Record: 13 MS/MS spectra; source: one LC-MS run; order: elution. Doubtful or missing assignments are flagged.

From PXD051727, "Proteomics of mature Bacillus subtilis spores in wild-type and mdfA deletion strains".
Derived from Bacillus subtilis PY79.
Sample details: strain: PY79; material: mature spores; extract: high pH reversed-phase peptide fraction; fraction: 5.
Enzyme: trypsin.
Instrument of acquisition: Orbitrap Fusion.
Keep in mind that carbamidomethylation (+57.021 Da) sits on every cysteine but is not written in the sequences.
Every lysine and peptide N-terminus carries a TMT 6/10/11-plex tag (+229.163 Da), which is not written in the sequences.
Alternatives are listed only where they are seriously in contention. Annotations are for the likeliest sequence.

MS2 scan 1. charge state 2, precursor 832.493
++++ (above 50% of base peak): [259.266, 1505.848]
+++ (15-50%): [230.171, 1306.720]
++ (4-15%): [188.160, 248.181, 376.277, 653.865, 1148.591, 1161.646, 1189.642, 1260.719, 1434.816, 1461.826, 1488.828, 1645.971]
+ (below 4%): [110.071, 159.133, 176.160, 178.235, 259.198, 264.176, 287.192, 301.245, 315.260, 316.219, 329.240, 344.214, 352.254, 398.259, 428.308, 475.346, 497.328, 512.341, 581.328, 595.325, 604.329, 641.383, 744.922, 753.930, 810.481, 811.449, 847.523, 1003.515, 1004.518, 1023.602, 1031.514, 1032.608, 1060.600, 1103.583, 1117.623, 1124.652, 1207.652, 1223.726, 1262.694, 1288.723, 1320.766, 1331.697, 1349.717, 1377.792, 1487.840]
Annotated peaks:
m/z 376.277: y1+
m/z 475.346: y2+
m/z 811.449: y5+
m/z 1023.602: y7+
m/z 1124.652: y8+
m/z 1223.726: y9+
m/z 1320.766: y10+
m/z 1377.792: y11+
m/z 287.192: b1+
m/z 344.214: b2+
m/z 641.383: b5+
m/z 1189.642: b10+
m/z 259.198: a1+
m/z 316.219: a2+
m/z 1161.646: a10+
m/z 230.171: cleaved tag
Ranking:
- GGPVTLVGQEVK, carrying a sodium ion in place of a proton (+21.982 Da) at an undetermined site (prob. 0.40)
Precursor neutral mass: 1662.971 Da

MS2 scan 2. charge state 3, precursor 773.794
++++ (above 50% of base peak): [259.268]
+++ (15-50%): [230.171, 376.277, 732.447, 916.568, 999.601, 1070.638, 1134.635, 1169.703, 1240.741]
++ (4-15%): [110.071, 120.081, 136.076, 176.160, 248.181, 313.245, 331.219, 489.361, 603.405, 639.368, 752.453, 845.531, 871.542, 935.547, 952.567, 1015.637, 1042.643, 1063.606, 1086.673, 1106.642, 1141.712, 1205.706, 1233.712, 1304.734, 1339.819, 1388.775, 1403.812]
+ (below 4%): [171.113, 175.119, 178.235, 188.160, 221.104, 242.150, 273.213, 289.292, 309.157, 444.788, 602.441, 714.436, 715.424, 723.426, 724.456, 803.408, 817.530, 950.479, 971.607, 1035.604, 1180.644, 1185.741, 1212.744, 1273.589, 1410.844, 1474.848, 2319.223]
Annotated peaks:
m/z 376.277: y1+
m/z 489.361: y2+
m/z 603.405: y3+
m/z 732.447: y4+
m/z 845.531: y5+
m/z 916.568: y6+
m/z 1015.637: y7+
m/z 1086.673: y8+
m/z 1185.741: y9+
m/z 1134.635: b6+
m/z 1304.734: b8+
m/z 1403.812: b9+
m/z 1474.848: b10+
m/z 714.436: y4-H2O+
m/z 715.424: y4-NH3+
m/z 242.150: internal-AVA
m/z 230.171: cleaved tag
Ranking:
- KGMEQ[Deamidated]TVAVAIENLK (prob. 0.90)
Calculated monoisotopic mass: 2318.3488 Da; Explained intensity: 33%; Species: Bacillus subtilis; Precursor neutral mass: 2318.360 Da

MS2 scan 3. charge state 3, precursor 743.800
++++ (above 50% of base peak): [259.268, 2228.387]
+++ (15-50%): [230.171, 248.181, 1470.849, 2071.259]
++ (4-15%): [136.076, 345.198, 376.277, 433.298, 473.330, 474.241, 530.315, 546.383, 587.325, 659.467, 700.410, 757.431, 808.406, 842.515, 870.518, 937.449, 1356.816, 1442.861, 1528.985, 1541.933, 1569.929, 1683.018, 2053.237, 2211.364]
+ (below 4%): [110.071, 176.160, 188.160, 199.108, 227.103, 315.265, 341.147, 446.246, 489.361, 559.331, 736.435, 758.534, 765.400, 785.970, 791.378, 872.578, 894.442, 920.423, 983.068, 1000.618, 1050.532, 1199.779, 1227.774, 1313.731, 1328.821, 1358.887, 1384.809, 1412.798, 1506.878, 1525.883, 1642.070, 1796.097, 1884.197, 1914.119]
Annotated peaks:
m/z 376.277: y1+
m/z 433.298: y2+
m/z 546.383: y3+
m/z 659.467: y4+
m/z 758.534: y5+
m/z 872.578: y6+
m/z 1358.887: y8+
m/z 1528.985: y10+
m/z 1642.070: y11+
m/z 1884.197: y13+
m/z 345.198: b1+
m/z 474.241: b2+
m/z 587.325: b3+
m/z 700.410: b4+
m/z 757.431: b5+
m/z 870.518: b6+
m/z 1227.774: b7+
m/z 1356.816: b8+
m/z 1470.849: b9+
m/z 1569.929: b10+
m/z 1683.018: b11+
m/z 1796.097: b12+
m/z 446.246: a2+
m/z 559.331: a3+
m/z 842.515: a6+
m/z 1199.779: a7+
m/z 1328.821: a8+
m/z 1442.861: a9+
m/z 1541.933: a10+
m/z 2228.387: p+
m/z 230.171: cleaved tag
Ranking:
- DELLGLKENVIIGK picked at isotope +1 (prob. 0.99)
Calculated monoisotopic mass: 2227.3760 Da; Explained intensity: 51%; Species: Bacillus subtilis; Precursor neutral mass: 2228.378 Da (M+1 peak)

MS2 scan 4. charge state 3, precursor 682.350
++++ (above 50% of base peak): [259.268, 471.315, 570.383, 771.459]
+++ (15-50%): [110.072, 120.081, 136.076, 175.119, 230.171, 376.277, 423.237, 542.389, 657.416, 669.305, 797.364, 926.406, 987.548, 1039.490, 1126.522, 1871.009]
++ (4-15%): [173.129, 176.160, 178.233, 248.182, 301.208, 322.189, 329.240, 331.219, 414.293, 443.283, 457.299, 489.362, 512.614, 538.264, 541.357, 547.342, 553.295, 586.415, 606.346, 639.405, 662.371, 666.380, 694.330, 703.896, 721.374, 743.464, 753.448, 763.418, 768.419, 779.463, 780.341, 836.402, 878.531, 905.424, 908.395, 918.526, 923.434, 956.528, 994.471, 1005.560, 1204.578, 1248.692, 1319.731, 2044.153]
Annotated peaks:
m/z 175.119: y1+
m/z 322.189: y2+
m/z 423.237: y3+
m/z 538.264: y4+
m/z 669.305: y5+
m/z 797.364: y6+
m/z 926.406: y7+
m/z 1039.490: y8+
m/z 1126.522: y9+
m/z 301.208: b1+
m/z 414.293: b2+
m/z 471.315: b3+
m/z 570.383: b4+
m/z 657.416: b5+
m/z 771.459: b6+
m/z 918.526: b7+
m/z 1005.560: b8+
m/z 780.341: y6-NH3+
m/z 908.395: y7-H2O+
m/z 639.405: b5-H2O+
m/z 753.448: b6-H2O+
m/z 987.548: b8-H2O+
m/z 542.389: a4+
m/z 743.464: a6+
m/z 120.081: F immonium
m/z 230.171: cleaved tag
Ranking:
- AIGVSNFSIEQMDTFR picked at isotope +1 (prob. 0.99)
Calculated monoisotopic mass: 2043.0298 Da; Explained intensity: 56%; Species: Bacillus subtilis; Precursor neutral mass: 2044.028 Da (M+1 peak)

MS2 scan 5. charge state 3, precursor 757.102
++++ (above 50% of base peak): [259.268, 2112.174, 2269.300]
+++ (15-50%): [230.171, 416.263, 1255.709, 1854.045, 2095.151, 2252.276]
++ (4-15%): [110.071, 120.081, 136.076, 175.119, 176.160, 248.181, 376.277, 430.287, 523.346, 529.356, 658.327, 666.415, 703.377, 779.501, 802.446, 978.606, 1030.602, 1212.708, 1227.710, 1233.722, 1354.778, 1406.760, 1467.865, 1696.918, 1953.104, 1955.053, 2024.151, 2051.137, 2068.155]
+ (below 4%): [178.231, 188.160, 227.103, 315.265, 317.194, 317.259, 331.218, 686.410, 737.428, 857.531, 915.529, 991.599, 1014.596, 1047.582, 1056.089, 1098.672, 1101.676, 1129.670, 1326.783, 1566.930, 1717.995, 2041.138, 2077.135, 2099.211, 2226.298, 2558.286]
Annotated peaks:
m/z 175.119: y1+
m/z 317.194: y3+
m/z 416.263: y4+
m/z 703.377: y7+
m/z 802.446: y8+
m/z 915.529: y9+
m/z 1014.596: y10+
m/z 1406.760: y14+
m/z 991.599: b5+
m/z 1255.709: b7+
m/z 1354.778: b8+
m/z 1467.865: b9+
m/z 1566.930: b10+
m/z 1854.045: b13+
m/z 1953.104: b14+
m/z 2024.151: b15+
m/z 1227.710: a7+
m/z 1326.783: a8+
m/z 2269.300: p+
m/z 120.081: F immonium
m/z 230.171: cleaved tag
Ranking:
- FKEGAIEVLVATDVAAR + a sodium ion in place of a proton (+21.982 Da) (site open) (prob. 0.90)
Species: Bacillus subtilis; Precursor neutral mass: 2268.284 Da

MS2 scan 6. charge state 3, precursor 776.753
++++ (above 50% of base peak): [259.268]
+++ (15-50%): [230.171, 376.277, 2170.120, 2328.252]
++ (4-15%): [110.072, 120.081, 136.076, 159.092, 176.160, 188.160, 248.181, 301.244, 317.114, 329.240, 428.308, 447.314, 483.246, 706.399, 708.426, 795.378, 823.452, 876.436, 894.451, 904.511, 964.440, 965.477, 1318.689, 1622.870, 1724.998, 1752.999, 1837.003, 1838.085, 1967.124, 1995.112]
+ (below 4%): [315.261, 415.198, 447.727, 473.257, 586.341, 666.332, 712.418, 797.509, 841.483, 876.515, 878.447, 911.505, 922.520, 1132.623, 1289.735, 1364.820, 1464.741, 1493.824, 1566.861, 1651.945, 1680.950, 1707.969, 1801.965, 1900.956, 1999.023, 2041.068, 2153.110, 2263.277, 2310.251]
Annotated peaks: -
Ranking: unassigned
Precursor neutral mass: 2327.237 Da

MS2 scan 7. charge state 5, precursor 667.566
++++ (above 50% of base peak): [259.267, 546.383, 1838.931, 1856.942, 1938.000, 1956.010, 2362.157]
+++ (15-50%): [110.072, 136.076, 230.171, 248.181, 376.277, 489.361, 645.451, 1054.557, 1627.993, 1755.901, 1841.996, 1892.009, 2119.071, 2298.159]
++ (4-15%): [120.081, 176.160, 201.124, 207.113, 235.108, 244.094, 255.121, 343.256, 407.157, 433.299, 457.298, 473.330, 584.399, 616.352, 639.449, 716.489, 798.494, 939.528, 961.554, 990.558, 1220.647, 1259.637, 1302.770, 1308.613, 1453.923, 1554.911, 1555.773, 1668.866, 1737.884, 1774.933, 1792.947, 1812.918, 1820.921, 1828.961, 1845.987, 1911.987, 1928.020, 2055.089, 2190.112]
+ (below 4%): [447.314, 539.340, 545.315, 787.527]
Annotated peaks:
m/z 376.277: y1+
m/z 489.361: y2+
m/z 546.383: y3+
m/z 645.451: y4+
m/z 716.489: y5+
m/z 787.527: y6+
m/z 343.256: b1+
m/z 584.399: b3+
m/z 939.528: b6+
m/z 1054.557: b7+
m/z 1555.773: b11+
m/z 1668.866: b12+
m/z 1755.901: b13+
m/z 1856.942: b14+
m/z 1956.010: b15+
m/z 2119.071: b16+
m/z 2190.112: b17+
m/z 2362.157: b19+
m/z 990.558: b7-CH4SO+
m/z 1737.884: b13-H2O+
m/z 1792.947: b14-CH4SO+
m/z 1838.931: b14-H2O+
m/z 1892.009: b15-CH4SO+
m/z 1938.000: b15-H2O+
m/z 2055.089: b16-CH4SO+
m/z 2298.159: b19-CH4SO+
m/z 1928.020: a15+
m/z 201.124: internal-IS
m/z 207.113: internal-YA-CO
m/z 235.108: internal-YA
m/z 244.094: internal-AGD
m/z 407.157: internal-YAGD
m/z 110.072: H immonium
m/z 136.076: Y immonium
m/z 230.171: cleaved tag
Ranking:
- ILQM[Oxidation]HAN[Deamidated]SREEISTVYAGDIAAAVGLK picked at isotope +1 (prob. 0.90)
Calculated monoisotopic mass: 3331.7852 Da; Explained intensity: 73%; Species: Bacillus subtilis; Precursor neutral mass: 3332.794 Da (M+1 peak)

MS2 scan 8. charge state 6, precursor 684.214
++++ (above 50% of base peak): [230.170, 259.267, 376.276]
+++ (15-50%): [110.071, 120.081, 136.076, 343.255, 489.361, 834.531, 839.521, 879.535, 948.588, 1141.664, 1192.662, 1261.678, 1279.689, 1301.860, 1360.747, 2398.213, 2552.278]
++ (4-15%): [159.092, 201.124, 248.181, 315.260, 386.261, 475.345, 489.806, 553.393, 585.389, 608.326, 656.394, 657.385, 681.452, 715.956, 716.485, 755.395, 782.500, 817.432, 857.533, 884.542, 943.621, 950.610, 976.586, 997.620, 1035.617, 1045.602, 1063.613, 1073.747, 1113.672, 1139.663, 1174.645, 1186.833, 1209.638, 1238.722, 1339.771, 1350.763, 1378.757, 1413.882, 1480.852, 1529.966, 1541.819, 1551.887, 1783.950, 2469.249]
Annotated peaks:
m/z 376.276: y1+
m/z 489.361: y2+
m/z 716.485: y4+
m/z 1073.747: y5+
m/z 1186.833: y6+
m/z 1301.860: y7+
m/z 715.956: y8++
m/z 1529.966: y9+
m/z 343.255: b1+
m/z 553.393: b3+
m/z 681.452: b4+
m/z 782.500: b5+
m/z 839.521: b6+
m/z 976.586: b7+
m/z 1063.613: b8+
m/z 1192.662: b9+
m/z 1279.689: b10+
m/z 1378.757: b11+
m/z 1541.819: b12+
m/z 1783.950: b14+
m/z 2398.213: b19+
m/z 2469.249: b20+
m/z 1413.882: y8-NH3+
m/z 1045.602: b8-H2O+
m/z 1174.645: b9-H2O+
m/z 1261.678: b10-H2O+
m/z 1360.747: b11-H2O+
m/z 2552.278: b21-H2O+
m/z 315.260: a1+
m/z 948.588: a7+
m/z 1035.617: a8+
m/z 1350.763: a11+
m/z 201.124: internal-TV
m/z 110.071: H immonium
m/z 136.076: Y immonium
m/z 230.170: cleaved tag
Ranking:
- LPIQTGHSESVYIEIDRDDATVEDIKNLLK picked at isotope +1 (prob. 0.99)
Calculated monoisotopic mass: 4098.2457 Da; Explained intensity: 61%; Species: Bacillus subtilis; Precursor neutral mass: 4099.240 Da (M+1 peak)

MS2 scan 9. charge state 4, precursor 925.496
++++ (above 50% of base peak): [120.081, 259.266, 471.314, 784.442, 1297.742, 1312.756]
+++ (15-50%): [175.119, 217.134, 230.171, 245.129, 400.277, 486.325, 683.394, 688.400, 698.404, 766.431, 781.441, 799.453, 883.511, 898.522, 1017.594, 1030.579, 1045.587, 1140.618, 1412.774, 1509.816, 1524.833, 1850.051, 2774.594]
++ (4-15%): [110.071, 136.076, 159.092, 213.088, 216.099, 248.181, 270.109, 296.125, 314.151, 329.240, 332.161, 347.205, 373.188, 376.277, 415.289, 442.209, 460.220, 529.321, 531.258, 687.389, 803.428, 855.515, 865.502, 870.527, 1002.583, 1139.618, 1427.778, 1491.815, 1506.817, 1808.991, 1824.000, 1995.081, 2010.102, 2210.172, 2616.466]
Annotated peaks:
m/z 175.119: y1+
m/z 347.205: y3+
m/z 688.400: y6+
m/z 803.428: y7+
m/z 1297.742: y9+
m/z 1824.000: y13+
m/z 2010.102: y15+
m/z 2210.172: y17+
m/z 329.240: b1+
m/z 400.277: b2+
m/z 471.314: b3+
m/z 683.394: b5+
m/z 784.442: b6+
m/z 883.511: b7+
m/z 1030.579: b8+
m/z 1491.815: y11-NH3+
m/z 766.431: b6-H2O+
m/z 865.502: b7-H2O+
m/z 855.515: a7+
m/z 1002.583: a8+
m/z 213.088: internal-PD
m/z 216.099: internal-SQ
m/z 217.134: internal-FP-CO
m/z 245.129: internal-FP
m/z 314.151: internal-PFS-H2O
m/z 332.161: internal-PFS
m/z 460.220: internal-PFSQ
m/z 531.258: internal-PFSQA
m/z 110.071: H immonium
m/z 120.081: F immonium
m/z 159.092: W immonium
m/z 230.171: cleaved tag
Ranking:
- VAAPDTVFPFSQAESVW[Oxidation]LPNHKDVLETAR (prob. 0.50)
- VAAPDTVFPFSQAESVWLP[Oxidation]NHKDVLETAR (prob. 0.15)
- VAAPDTVFPFSQAESVWLPNH[Oxidation]KDVLETAR (prob. 0.10)
Same sequence; the site is what is uncertain.
Precursor neutral mass: 3697.955 Da

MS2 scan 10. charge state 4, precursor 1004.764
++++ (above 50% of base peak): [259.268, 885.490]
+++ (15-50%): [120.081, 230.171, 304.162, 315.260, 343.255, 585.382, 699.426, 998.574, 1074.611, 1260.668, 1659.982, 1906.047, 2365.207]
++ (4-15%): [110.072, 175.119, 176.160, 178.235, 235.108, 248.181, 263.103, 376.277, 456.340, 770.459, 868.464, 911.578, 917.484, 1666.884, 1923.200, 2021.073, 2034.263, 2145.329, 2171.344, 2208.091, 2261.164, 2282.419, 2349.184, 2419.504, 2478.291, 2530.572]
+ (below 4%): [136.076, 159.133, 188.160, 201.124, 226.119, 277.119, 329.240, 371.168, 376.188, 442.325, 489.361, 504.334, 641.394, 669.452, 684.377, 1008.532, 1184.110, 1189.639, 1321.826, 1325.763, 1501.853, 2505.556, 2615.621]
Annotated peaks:
m/z 175.119: y1+
m/z 304.162: y2+
m/z 1074.611: y7+
m/z 1189.639: y8+
m/z 1659.982: y10+
m/z 1906.047: y12+
m/z 2021.073: y13+
m/z 2365.207: y16+
m/z 2478.291: y17+
m/z 343.255: b1+
m/z 456.340: b2+
m/z 585.382: b3+
m/z 699.426: b4+
m/z 770.459: b5+
m/z 885.490: b6+
m/z 998.574: b7+
m/z 1260.668: b9+
m/z 2261.164: y15-NH3+
m/z 868.464: b6-NH3+
m/z 315.260: a1+
m/z 201.124: internal-LS
m/z 235.108: internal-FD-CO
m/z 263.103: internal-FD
m/z 277.119: internal-FE
m/z 376.188: internal-DIF
m/z 120.081: F immonium
m/z 230.171: cleaved tag
Ranking:
- IIENADIFDFELSQEDMDKIDALNKDER picked at isotope +2 (prob. 0.85)
Calculated monoisotopic mass: 4013.0548 Da; Explained intensity: 66%; Species: Bacillus subtilis; Precursor neutral mass: 4015.027 Da (M+2 peak)

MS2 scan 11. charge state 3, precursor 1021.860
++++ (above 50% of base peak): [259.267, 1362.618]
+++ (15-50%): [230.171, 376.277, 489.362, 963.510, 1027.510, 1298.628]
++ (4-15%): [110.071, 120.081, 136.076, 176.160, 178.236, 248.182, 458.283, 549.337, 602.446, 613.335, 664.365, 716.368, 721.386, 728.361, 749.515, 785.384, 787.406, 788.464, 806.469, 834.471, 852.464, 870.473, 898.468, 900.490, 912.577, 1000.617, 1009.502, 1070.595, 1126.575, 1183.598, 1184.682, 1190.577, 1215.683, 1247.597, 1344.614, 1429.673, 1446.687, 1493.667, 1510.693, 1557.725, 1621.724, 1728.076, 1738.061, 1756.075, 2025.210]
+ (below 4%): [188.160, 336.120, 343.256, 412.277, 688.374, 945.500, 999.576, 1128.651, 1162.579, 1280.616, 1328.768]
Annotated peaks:
m/z 376.277: y1+
m/z 489.362: y2+
m/z 602.446: y3+
m/z 749.515: y4+
m/z 912.577: y5+
m/z 1128.651: y7+
m/z 1215.683: y8+
m/z 1328.768: y9+
m/z 613.335: b3+
m/z 728.361: b4+
m/z 785.384: b5+
m/z 898.468: b6+
m/z 1027.510: b7+
m/z 1190.577: b8+
m/z 1247.597: b9+
m/z 1362.618: b10+
m/z 1493.667: b11+
m/z 1621.724: b12+
m/z 412.277: b2-CH4SO+
m/z 549.337: b3-CH4SO+
m/z 664.365: b4-CH4SO+
m/z 721.386: b5-CH4SO+
m/z 834.471: b6-CH4SO+
m/z 963.510: b7-CH4SO+
m/z 1009.502: b7-H2O+
m/z 1126.575: b8-CH4SO+
m/z 1183.598: b9-CH4SO+
m/z 1298.628: b10-CH4SO+
m/z 1344.614: b10-H2O+
m/z 1429.673: b11-CH4SO+
m/z 1557.725: b12-CH4SO+
m/z 870.473: a6+
m/z 1162.579: a8+
m/z 336.120: internal-YGD
m/z 110.071: H immonium
m/z 120.081: F immonium
m/z 136.076: Y immonium
m/z 230.171: cleaved tag
Ranking:
- M[Oxidation]VHN[Deamidated]GIEYGDMQLISESYFILK picked at isotope +1 (prob. 0.90)
Calculated monoisotopic mass: 3061.5546 Da; Explained intensity: 66%; Species: Bacillus subtilis; Precursor neutral mass: 3062.558 Da (M+1 peak)

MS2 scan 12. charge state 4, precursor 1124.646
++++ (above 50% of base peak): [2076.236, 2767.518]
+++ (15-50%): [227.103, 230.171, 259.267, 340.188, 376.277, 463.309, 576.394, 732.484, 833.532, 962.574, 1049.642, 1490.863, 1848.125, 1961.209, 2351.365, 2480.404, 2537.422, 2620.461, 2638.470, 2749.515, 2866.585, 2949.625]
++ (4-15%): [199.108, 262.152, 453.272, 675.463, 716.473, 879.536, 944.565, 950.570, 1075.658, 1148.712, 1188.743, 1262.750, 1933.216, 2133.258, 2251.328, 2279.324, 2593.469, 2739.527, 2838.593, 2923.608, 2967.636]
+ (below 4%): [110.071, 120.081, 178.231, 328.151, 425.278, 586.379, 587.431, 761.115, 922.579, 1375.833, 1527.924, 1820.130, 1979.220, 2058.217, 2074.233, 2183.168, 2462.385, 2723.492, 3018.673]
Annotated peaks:
m/z 376.277: y1+
m/z 463.309: y2+
m/z 576.394: y3+
m/z 675.463: y4+
m/z 732.484: y5+
m/z 833.532: y6+
m/z 962.574: y7+
m/z 1075.658: y8+
m/z 1188.743: y9+
m/z 1527.924: y12+
m/z 587.431: b1+
m/z 716.473: b2+
m/z 879.536: b3+
m/z 950.570: b4+
m/z 1049.642: b5+
m/z 1148.712: b6+
m/z 1262.750: b7+
m/z 1375.833: b8+
m/z 1490.863: b9+
m/z 1848.125: b10+
m/z 1961.209: b11+
m/z 2076.236: b12+
m/z 2133.258: b13+
m/z 2351.365: b15+
m/z 2480.404: b16+
m/z 2537.422: b17+
m/z 2638.470: b18+
m/z 2767.518: b19+
m/z 2866.585: b20+
m/z 2967.636: b21+
m/z 944.565: y7-H2O+
m/z 2058.217: b12-H2O+
m/z 2462.385: b16-H2O+
m/z 2620.461: b18-H2O+
m/z 2749.515: b19-H2O+
m/z 2949.625: b21-H2O+
m/z 922.579: a4+
m/z 1820.130: a10+
m/z 1933.216: a11+
m/z 2739.527: a19+
m/z 2838.593: a20+
m/z 199.108: internal-TP
m/z 227.103: internal-PE
m/z 328.151: internal-TPE
m/z 340.188: internal-PEL
m/z 453.272: internal-PELL
m/z 586.379: internal-LDK
m/z 120.081: F immonium
m/z 230.171: cleaved tag
Ranking:
- KEYAVVNLDKLN[Deamidated]GFAEGTEVTPELLLETGVISK picked at isotope +1 (prob. 0.90)
Calculated monoisotopic mass: 4493.5332 Da; Explained intensity: 89%; Species: Bacillus subtilis; Precursor neutral mass: 4494.555 Da (M+1 peak)

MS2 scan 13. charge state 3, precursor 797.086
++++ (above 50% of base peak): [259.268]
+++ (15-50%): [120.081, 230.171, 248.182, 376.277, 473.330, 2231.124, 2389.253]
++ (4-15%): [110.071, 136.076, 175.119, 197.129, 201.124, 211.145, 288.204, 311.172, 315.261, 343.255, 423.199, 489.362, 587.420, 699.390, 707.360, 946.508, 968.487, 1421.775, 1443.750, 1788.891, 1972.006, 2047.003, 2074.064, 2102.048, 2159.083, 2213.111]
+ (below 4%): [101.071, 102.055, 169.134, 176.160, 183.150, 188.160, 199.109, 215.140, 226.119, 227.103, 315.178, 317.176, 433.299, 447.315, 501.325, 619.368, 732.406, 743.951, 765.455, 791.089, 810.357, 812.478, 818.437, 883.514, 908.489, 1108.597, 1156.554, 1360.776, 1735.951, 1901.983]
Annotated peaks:
m/z 175.119: y1+
m/z 288.204: y2+
m/z 908.489: y8+
m/z 1108.597: y10+
m/z 1443.750: y13+
m/z 2047.003: y20+
m/z 343.255: b1+
m/z 501.325: b3+
m/z 732.406: b6+
m/z 946.508: b8+
m/z 1788.891: b16+
m/z 1901.983: b17+
m/z 2102.048: b19+
m/z 315.261: a1+
m/z 473.330: a3+
m/z 2074.064: a19+
m/z 791.089: p-H2O+++
m/z 2389.253: p+
m/z 102.055: E immonium
m/z 136.076: Y immonium
m/z 230.171: cleaved tag
Ranking:
- IGTSGSVDIAESIYSGLAELR + a sodium ion in place of a proton (+21.982 Da) (site open) (prob. 0.90)
Species: Bacillus subtilis; Precursor neutral mass: 2388.236 Da